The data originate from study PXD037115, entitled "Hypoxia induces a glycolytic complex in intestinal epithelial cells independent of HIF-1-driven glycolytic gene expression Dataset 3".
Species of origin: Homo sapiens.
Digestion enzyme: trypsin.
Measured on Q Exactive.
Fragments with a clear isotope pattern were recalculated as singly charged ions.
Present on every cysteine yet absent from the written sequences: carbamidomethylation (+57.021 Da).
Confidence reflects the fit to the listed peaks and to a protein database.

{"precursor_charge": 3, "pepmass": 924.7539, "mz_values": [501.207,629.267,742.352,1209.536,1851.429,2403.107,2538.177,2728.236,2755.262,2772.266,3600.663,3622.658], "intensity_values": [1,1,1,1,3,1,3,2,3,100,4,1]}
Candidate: AYHEQLSVAEITNACFEPANQMVK with a sodium ion in place of a proton (+21.982 Da); the site is not settled - uncertain, 40%
Measured neutral mass: 2771.240 Da
Fragment matches:
501.207 b4
629.267 b5
742.352 b6
2538.177 y22
2772.266 precursor